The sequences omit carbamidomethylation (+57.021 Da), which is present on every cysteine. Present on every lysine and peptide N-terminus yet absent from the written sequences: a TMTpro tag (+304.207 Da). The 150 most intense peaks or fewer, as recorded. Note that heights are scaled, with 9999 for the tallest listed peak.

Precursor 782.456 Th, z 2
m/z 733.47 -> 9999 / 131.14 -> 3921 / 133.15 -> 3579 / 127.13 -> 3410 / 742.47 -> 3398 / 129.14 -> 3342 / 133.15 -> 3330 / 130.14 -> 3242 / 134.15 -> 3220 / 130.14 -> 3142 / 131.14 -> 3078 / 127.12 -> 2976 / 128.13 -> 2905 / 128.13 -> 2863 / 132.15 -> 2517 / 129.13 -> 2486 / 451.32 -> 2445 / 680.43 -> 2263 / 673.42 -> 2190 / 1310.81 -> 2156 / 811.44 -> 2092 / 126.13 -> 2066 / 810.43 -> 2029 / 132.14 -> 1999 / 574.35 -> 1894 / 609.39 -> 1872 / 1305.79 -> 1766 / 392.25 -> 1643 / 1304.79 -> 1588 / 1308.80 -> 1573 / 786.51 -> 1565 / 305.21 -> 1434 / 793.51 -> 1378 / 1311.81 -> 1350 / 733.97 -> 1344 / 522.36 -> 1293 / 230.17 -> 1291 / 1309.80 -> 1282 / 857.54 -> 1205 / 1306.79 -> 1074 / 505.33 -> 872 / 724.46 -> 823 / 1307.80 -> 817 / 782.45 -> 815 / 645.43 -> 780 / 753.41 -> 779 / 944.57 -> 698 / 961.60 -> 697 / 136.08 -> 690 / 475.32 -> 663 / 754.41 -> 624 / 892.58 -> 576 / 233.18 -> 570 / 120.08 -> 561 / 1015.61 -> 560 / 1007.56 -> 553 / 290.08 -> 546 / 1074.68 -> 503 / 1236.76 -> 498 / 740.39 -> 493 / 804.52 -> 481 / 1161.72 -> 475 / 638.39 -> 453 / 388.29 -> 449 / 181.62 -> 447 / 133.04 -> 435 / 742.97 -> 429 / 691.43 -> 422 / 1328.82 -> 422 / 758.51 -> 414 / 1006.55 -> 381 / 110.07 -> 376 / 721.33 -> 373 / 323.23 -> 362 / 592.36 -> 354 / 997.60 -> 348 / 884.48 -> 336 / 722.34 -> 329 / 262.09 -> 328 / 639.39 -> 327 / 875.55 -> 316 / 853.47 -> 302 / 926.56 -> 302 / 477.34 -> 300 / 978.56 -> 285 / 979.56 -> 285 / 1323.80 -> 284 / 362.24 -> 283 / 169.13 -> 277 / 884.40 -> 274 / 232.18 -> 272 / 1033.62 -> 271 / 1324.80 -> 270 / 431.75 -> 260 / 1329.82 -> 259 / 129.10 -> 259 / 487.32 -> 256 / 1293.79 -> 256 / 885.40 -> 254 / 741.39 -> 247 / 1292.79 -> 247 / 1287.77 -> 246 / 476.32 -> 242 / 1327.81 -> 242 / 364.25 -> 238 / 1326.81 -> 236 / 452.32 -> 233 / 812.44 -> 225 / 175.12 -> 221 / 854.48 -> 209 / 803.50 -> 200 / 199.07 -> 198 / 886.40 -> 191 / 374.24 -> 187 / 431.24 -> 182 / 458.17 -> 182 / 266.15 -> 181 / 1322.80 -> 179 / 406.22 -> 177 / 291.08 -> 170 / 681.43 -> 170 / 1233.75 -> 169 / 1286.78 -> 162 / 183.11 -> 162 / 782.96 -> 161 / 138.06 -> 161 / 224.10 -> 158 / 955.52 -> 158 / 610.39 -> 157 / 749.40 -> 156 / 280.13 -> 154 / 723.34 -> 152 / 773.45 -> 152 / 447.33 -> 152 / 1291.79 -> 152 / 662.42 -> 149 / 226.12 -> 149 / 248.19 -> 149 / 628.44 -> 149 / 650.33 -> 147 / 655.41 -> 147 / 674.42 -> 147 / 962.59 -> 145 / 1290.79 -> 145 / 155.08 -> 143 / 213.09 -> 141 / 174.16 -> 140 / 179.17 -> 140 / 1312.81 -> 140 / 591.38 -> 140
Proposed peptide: SLS(+79.97)VIASAK, probability 0.99
Modifications: phosphorylation on S3
Formula: C54[13C]14H121N12[15N]4O22P
Intensity explained: 65%
Cleavages seen: 8 of 8
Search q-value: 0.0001
Protein match: Metabotropic glycine receptor (Gpr158, Q8C419)
Location: 902-910
Organism: Mus musculus
Residues whose order the peaks leave open: none
Identified fragments: 451.32 y1 +K; 522.36 y2 +A; 609.39 y3 +S; 680.43 y4 +A; 793.51 y5 +I; 892.58 y6 +V; 392.25 b1 +S; 505.33 b2 +L; 884.48 b5 +S(+79.97)VI; 955.52 b6 +A; 591.38 y3-H2O; 592.36 y3-NH3; 662.42 y4-H2O; 875.55 y6-NH3; 961.60 y7-H3PO4; 1074.68 y8-H3PO4; 487.32 b2-H2O; 574.35 b3-H3PO4; 673.42 b4-H3PO4; 786.51 b5-H3PO4; 857.54 b6-H3PO4; 944.57 b7-H3PO4; 1015.61 b8-H3PO4; 364.25 a1; 477.34 a2; 733.47 precursor-H3PO4++; 773.45 precursor-H2O++; 782.45 precursor++; 305.21 intact tag; 126.13 reporter ion; 127.12 reporter ion; 127.13 reporter ion; 128.13 reporter ion; 128.13 reporter ion; 129.13 reporter ion; 129.14 reporter ion; 130.14 reporter ion; 130.14 reporter ion; 131.14 reporter ion; 131.14 reporter ion; 132.14 reporter ion; 132.15 reporter ion; 133.15 reporter ion; 133.15 reporter ion; 134.15 reporter ion; 452.32 y1 iso1; 610.39 y3 iso1; 674.42 b4-H3PO4 iso1; 681.43 y4 iso1; 733.97 precursor-H3PO4++ iso1; 782.96 precursor++ iso1

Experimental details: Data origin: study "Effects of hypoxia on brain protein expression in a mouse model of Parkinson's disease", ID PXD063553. The biological source of the sample is Mus musculus. Digestion was done with trypsin. The technique used to fragment the peptides was HCD.